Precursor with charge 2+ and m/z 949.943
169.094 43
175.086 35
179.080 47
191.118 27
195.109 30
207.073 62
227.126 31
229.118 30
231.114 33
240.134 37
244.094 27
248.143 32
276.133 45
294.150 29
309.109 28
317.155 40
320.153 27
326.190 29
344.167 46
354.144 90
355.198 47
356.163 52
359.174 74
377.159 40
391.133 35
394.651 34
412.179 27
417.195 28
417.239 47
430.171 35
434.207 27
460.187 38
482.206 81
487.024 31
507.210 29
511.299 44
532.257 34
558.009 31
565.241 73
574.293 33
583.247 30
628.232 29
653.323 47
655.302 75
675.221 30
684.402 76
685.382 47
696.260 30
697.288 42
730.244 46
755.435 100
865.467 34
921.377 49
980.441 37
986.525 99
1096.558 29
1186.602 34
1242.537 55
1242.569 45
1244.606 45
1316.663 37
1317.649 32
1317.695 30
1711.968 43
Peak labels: 755.435 [y7]; 354.144 [b2]; 482.206 [b4]; 684.402 [y6]; 565.241 [b5-H2O]; 207.073 [b1]; 179.080 [a1]; 417.239 [y3]; 276.133 [internal FAG]; 1316.663 [y12]; 240.134 [internal APA]; 583.247 [b5]; 1096.558 [y10-H2O]
Putative peptide: (+43.01)-YFAGTMAEETAPAVLER, probability 0.40; or other, probability 0.60
Precursor neutral mass: 1897.871 Da

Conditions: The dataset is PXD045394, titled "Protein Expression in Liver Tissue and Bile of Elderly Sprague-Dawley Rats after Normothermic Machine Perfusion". Organism: Rattus norvegicus. Sample conditions: strain: Sprague-Dawley; material: liver tissue. Digestion protease: trypsin. Spectra were acquired on impact II.